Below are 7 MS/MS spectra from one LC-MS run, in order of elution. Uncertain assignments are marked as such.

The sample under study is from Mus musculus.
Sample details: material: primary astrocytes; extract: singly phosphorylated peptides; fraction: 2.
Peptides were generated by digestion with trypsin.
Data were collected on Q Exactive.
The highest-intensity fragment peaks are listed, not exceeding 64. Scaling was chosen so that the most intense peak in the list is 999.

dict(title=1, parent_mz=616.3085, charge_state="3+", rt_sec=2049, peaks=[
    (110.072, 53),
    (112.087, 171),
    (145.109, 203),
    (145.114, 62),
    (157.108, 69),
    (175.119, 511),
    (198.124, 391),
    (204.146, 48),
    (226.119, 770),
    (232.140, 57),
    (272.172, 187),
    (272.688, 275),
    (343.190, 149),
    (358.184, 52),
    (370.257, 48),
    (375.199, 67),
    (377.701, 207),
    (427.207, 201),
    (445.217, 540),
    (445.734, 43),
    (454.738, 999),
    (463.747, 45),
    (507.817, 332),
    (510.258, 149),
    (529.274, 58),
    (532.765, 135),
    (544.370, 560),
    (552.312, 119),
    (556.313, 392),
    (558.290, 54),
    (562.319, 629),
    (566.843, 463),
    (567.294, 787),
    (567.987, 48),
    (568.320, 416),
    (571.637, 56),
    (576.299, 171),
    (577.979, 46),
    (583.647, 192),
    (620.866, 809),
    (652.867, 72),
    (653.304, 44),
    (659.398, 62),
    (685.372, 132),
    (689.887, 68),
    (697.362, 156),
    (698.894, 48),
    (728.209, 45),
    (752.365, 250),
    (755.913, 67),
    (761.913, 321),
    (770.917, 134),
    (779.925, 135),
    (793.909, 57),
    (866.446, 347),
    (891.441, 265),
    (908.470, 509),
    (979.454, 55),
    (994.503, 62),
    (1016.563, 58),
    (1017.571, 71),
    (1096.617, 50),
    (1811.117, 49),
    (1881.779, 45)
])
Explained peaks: y1 +R (175.119), y2 +P (272.172), y3 +K[iTRAQ4plex] (544.370), y3++ (272.688), y4 +D (659.398), y8++ (652.867), b1 +[iTRAQ4plex]-S (232.140), y1-H2O (157.108), y8-CH4SO++ (620.866), b3-H2O (358.184), b4-H3PO4 (445.217), a1 (204.146), p-H3PO4+++ (583.647), immonium R-NH3 (112.087), whole tag (145.109)
Match: [iTRAQ4plex]-SGSS[Phospho]PEM[Oxidation]K[iTRAQ4plex]DK[iTRAQ4plex]PR (toss-up); alternatively [iTRAQ4plex]-SGS[Phospho]SPEM[Oxidation]K[iTRAQ4plex]DK[iTRAQ4plex]PR (toss-up); alternatively [iTRAQ4plex]-S[Phospho]GSSPEM[Oxidation]K[iTRAQ4plex]DK[iTRAQ4plex]PR (long shot)
Too few site-determining ions to place the modification firmly.
From protein: Serine/arginine repetitive matrix protein 2 (Srrm2, Q8BTI8)

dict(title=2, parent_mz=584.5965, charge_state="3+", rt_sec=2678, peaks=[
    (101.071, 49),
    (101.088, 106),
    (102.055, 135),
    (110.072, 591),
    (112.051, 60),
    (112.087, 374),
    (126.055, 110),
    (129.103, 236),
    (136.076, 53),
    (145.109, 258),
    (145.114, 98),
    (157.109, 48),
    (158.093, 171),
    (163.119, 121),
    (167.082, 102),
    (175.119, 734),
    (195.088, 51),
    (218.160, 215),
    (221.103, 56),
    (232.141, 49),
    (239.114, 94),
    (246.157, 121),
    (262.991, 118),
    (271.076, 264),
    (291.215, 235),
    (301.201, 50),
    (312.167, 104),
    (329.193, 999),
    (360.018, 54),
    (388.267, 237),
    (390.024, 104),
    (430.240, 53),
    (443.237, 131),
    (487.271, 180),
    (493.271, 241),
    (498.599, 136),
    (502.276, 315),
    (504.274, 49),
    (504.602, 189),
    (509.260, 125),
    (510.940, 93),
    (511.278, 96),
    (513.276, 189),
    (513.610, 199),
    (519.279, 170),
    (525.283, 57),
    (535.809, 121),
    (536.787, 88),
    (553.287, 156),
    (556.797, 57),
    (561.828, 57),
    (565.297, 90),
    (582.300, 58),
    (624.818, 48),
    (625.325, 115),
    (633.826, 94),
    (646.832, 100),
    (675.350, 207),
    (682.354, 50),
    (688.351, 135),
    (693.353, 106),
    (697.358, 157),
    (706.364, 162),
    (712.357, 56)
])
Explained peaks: y1 +R (175.119), y2 +G (232.141), y3 +P (329.193), b1 +[iTRAQ4plex]-T (246.157), y1-H2O (157.109), y1-NH3 (158.093), y3-NH3 (312.167), y6-H3PO4 (582.300), y10-H3PO4++ (502.276), b4-H3PO4 (553.287), a1 (218.160), immonium H (110.072), immonium R-NH3 (112.087), whole tag (145.109)
Match: [iTRAQ4plex]-THTS[Phospho]PPRAPSS[Phospho]PGR (toss-up); alternatively [iTRAQ4plex]-THT[Phospho]SPPRAPSS[Phospho]PGR (long shot); alternatively [iTRAQ4plex]-THTS[Phospho]PPRAPS[Phospho]SPGR (long shot)
Too few site-determining ions to place the modification firmly.
From protein: Hepatic and glial cell adhesion molecule (Hepacam, Q640R3)

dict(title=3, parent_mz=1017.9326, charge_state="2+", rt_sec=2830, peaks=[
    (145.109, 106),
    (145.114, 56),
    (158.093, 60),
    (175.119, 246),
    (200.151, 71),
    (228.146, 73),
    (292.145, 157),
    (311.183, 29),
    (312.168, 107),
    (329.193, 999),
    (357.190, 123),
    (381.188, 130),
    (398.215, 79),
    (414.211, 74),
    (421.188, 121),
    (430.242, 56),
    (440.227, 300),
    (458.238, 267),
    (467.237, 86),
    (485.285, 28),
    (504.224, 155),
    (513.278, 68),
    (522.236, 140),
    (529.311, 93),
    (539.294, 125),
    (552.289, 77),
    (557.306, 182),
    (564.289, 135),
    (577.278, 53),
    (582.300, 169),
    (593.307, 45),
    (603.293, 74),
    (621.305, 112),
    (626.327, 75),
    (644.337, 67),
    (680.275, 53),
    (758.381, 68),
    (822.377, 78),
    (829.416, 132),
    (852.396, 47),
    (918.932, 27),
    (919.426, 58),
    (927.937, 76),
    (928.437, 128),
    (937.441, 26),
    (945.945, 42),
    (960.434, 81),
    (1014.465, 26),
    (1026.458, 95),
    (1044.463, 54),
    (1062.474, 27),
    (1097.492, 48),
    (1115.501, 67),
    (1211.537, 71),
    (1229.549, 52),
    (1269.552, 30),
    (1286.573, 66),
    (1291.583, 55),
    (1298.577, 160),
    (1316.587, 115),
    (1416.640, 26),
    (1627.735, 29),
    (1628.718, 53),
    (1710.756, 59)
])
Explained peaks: y1 +R (175.119), y3 +PG (329.193), y6 +PSS[Phospho] (680.275), b1 +[iTRAQ4plex]-M[Oxidation] (292.145), b2 +E (421.188), b3 +T (522.236), b4 +V (621.305), b6 +SN (822.377), y1-NH3 (158.093), y3-H2O (311.183), y3-NH3 (312.168), y4-H3PO4 (398.215), y6-H3PO4 (582.300), y11-H3PO4 (1044.463), y12-H3PO4 (1115.501), y13-H3PO4 (1229.549), y14-H3PO4 (1316.587), b2-CH4SO (357.190), b3-CH4SO (458.238), b3-H2O (504.224), b4-CH4SO (557.306), b4-H2O (603.293), b5-CH4SO (644.337), b6-CH4SO (758.381), b7-CH4SO (829.416), b12-CH4SO (1291.583), a4 (593.307), whole tag (145.109)
Match: [iTRAQ4plex]-M[Oxidation]ETVSNASSSSNPSS[Phospho]PGR (near certain)
Matched intensity: 59% | From protein: Sister chromatid cohesion protein PDS5 homolog B (Pds5b, Q4VA53) | Order not fixed by the main ion series: S5-N6, A7-N12, P13-S15, P16-G17

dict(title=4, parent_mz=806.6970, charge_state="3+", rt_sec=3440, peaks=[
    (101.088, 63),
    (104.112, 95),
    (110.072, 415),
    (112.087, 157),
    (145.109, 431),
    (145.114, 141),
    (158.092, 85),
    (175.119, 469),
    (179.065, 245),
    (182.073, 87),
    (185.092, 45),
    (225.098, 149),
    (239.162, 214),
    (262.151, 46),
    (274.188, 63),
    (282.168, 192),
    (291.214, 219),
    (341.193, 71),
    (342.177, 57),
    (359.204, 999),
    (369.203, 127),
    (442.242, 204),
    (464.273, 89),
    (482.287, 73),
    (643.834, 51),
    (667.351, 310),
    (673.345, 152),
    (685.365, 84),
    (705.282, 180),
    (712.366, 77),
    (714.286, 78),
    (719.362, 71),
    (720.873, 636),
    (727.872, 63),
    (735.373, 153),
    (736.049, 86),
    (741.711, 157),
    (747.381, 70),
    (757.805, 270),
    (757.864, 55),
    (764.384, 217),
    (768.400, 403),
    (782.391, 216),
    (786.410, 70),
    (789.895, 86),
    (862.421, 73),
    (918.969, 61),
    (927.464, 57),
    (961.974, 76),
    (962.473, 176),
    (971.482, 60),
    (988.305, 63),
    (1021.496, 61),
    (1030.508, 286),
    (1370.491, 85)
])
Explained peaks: y1 +R (175.119), y2 +S (262.151), y3 +P (359.204), b1 +[iTRAQ4plex]-H (282.168), b2 +S (369.203), b3 +L (482.287), y1-NH3 (158.092), y3-H2O (341.193), y3-NH3 (342.177), y4-H3PO4 (442.242), y6-H3PO4 (667.351), y7-H3PO4 (768.400), y10-H3PO4++ (643.834), y12-H3PO4++ (720.873), y13-H3PO4++ (764.384), b3-H2O (464.273), b7-H3PO4 (782.391), b12-H3PO4++ (727.872), int. SP (185.092), int. PGMK[iTRAQ4plex]D (673.345), immonium H (110.072), immonium R-NH3 (112.087), whole tag (145.109)
Match: [iTRAQ4plex]-HSLS[Phospho]GSSPGMK[iTRAQ4plex]DTPQT[Phospho]PSR (toss-up); alternatively [iTRAQ4plex]-HSLSGSS[Phospho]PGMK[iTRAQ4plex]DTPQT[Phospho]PSR (long shot); alternatively [iTRAQ4plex]-HSLSGS[Phospho]SPGMK[iTRAQ4plex]DTPQT[Phospho]PSR (long shot)
Too few site-determining ions to place the modification firmly.
From protein: Serine/arginine repetitive matrix protein 2 (Srrm2, Q8BTI8)

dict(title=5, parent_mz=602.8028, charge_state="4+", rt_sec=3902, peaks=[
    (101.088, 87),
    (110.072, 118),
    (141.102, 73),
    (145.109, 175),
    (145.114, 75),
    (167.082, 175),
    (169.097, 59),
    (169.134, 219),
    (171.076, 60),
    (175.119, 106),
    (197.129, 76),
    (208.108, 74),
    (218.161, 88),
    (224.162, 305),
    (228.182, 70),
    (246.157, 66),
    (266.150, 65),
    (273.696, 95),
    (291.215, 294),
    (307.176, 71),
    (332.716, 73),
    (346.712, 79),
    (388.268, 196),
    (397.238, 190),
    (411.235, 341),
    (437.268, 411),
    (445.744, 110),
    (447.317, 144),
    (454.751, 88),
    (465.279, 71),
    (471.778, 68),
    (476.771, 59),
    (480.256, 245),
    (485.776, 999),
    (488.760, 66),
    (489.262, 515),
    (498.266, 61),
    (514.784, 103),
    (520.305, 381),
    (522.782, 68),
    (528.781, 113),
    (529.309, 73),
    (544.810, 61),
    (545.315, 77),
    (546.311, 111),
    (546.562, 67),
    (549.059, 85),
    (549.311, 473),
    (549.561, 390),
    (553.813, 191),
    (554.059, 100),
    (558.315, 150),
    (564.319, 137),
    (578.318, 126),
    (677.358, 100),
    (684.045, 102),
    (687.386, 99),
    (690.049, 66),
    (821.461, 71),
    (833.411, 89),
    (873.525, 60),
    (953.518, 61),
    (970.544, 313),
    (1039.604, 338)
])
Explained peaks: y1 +K[iTRAQ4plex] (291.215), y2 +R (447.317), y2++ (224.162), y6 (873.525), y6++ (437.268), b1 +[iTRAQ4plex]-T (246.157), b4++ +SSK[iTRAQ4plex] (346.712), b5 +E (821.461), b5++ (411.235), b6++ +S (454.751), y3-NH3 (545.315), y7-H3PO4++ (471.778), y8-H3PO4 (1039.604), y8-H3PO4++ (520.305), b6-H2O++ (445.744), b7-H3PO4++ (489.262), a1 (218.161), whole tag (145.109)
Match: [iTRAQ4plex]-TSSK[iTRAQ4plex]ESS[Phospho]PVPS[Phospho]PTLDRK[iTRAQ4plex] (likely); alternatively [iTRAQ4plex]-TSSK[iTRAQ4plex]ES[Phospho]SPVPS[Phospho]PTLDRK[iTRAQ4plex] (long shot)
Too few site-determining ions to place the modification firmly.
From protein: Spectrin beta chain, non-erythrocytic 1 (Sptbn1, Q62261)

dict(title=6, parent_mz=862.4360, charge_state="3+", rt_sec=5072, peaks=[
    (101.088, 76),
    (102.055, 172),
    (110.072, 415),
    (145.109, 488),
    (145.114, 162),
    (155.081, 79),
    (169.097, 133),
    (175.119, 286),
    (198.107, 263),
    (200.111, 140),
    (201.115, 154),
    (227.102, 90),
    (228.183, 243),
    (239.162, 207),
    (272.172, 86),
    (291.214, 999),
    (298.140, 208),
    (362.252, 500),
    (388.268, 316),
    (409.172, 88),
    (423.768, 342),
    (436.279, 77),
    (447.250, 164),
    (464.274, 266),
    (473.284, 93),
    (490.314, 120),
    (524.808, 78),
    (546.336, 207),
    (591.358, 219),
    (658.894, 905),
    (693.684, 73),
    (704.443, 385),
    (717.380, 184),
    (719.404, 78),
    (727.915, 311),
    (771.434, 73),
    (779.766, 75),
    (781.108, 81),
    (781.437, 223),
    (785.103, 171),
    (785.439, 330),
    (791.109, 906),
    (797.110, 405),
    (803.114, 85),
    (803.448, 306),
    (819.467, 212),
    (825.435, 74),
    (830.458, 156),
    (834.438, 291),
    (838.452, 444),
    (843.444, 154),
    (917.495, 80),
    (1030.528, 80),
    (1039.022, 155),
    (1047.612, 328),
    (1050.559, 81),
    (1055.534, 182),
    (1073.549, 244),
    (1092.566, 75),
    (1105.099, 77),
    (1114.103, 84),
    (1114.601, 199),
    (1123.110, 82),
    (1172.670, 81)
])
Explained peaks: y1 +K[iTRAQ4plex] (291.214), y2 +A (362.252), y3 +Q (490.314), y4 +T (591.358), y5 +L (704.443), y6 +D (819.467), y7++ +K[iTRAQ4plex] (546.336), y9++ +PQ (658.894), b2 +[iTRAQ4plex]-RY (464.274), y3-NH3 (473.284), b2-NH3 (447.250), b5-H3PO4 (717.380), b6-H3PO4 (830.458), b7-H3PO4 (917.495), a2 (436.279), whole tag (145.109)
Match: [iTRAQ4plex]-RYPSS[Phospho]ISSS[Phospho]PQK[iTRAQ4plex]DLTQAK[iTRAQ4plex] (long shot); alternatively [iTRAQ4plex]-RYPS[Phospho]SISSS[Phospho]PQK[iTRAQ4plex]DLTQAK[iTRAQ4plex] (long shot); alternatively [iTRAQ4plex]-RYPSSIS[Phospho]SS[Phospho]PQK[iTRAQ4plex]DLTQAK[iTRAQ4plex] (long shot); alternatively [iTRAQ4plex]-RYPSSISS[Phospho]S[Phospho]PQK[iTRAQ4plex]DLTQAK[iTRAQ4plex] (long shot)
Too few site-determining ions to place the modification firmly.

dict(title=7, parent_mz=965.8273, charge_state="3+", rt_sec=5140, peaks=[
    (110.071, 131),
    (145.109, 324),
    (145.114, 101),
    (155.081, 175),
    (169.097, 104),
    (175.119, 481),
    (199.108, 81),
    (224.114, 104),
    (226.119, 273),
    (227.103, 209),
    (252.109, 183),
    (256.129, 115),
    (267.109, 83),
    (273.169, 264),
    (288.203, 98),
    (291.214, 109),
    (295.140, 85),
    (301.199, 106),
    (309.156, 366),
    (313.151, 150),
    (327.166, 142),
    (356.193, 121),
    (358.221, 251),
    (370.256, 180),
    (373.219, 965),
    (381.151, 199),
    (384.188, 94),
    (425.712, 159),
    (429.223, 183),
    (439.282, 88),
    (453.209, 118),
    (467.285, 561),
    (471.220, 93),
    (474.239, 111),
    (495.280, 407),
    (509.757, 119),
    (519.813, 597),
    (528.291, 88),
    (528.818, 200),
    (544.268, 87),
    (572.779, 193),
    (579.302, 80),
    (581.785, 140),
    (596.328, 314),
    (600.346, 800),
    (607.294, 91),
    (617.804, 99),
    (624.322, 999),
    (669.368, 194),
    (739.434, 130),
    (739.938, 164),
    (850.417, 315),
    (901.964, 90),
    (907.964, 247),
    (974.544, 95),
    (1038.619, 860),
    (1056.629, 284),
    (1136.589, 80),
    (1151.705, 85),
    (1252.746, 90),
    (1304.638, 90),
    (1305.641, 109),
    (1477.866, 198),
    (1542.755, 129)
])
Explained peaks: y1 +R (175.119), y2 +L (288.203), y5 +PSQ (600.346), y8 +PK[iTRAQ4plex]S[Phospho] (1136.589), b2 +[iTRAQ4plex]-VN (358.221), b3 +H (495.280), b4 +E (624.322), b6 +PE (850.417), b6++ (425.712), b7++ +P (474.239), b8++ +A (509.757), b10++ +SG (581.785), b23++ (1304.638), y6-H3PO4 (669.368), y8-H3PO4 (1038.619), y8-H3PO4++ (519.813), y9-H3PO4 (1151.705), y10-H3PO4 (1252.746), y13-H3PO4 (1477.866), y13-H3PO4++ (739.434), y19-H3PO4++ (974.544), b4-NH3 (607.294), b9-H2O++ (544.268), b10-H2O++ (572.779), a3 (467.285), a4 (596.328), int. PG (155.081), int. PA (169.097), int. EP-CO (199.108), int. NH-CO (224.114), int. PGA (226.119), int. EP (227.103), int. NH (252.109), int. PAS (256.129), int. HE (267.109), int. PSQ-H2O (295.140), int. PSQ (313.151), int. PGAT (327.166), int. PK[iTRAQ4plex] (370.256), int. NHE (381.151), int. PASGA (384.188), int. PASGAS (471.220), immonium H (110.071), whole tag (145.109), y13-H3PO4++ iso1 (739.938)
Match: [iTRAQ4plex]-VNHEPEPASGASPGATIPK[iTRAQ4plex]S[Phospho]PSQLR (near certain)
Matched intensity: 74% | From protein: Myc box-dependent-interacting protein 1 (Bin1, O08539) | Order not fixed by the main ion series: V1-N2, P5-E6, S9-G10, A11-I17, P18-S20, P21-Q23